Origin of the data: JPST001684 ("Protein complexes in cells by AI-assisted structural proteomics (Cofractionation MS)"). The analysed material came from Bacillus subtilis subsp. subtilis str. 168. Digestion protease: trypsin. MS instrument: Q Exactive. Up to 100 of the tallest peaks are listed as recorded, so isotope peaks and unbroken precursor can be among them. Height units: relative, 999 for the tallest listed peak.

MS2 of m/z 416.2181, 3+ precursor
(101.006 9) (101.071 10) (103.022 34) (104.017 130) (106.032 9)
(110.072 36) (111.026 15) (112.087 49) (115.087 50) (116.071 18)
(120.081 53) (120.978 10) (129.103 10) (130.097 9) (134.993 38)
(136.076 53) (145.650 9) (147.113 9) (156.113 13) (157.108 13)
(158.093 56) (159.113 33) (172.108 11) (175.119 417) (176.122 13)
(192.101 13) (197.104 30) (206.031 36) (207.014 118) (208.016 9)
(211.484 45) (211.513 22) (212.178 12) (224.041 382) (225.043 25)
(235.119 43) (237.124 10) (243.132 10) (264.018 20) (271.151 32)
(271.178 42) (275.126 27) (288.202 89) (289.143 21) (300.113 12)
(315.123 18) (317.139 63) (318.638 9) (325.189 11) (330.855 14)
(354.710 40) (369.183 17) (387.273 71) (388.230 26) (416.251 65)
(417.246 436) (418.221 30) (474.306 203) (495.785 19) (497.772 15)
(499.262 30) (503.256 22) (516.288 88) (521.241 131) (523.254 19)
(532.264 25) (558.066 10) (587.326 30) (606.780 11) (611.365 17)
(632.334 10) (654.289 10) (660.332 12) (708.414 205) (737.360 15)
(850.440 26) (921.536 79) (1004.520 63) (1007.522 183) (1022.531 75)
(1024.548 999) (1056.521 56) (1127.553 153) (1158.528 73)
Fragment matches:
immonium Q: 101.071
immonium R-NH3: 112.087
immonium F: 120.081
y(1)-H2O: 157.108
y(1)-NH3: 158.093
y(1): 175.119
y(1) M+1: 176.122
b(2): 271.151
y(3): 388.230
b(3): 418.221
y(4)-NH3: 499.262
y(4): 516.288
b(4): 532.264
y(5): 587.326
Putative peptide: RNFNQAQNVR - 0.99
PTMs: none; Molecular formula: C51H83N21O16; Calculated monoisotopic mass: 1245.6327 Da; Precursor error: -0.2 ppm; Stretches of unproven order: R1-N2, N8-V9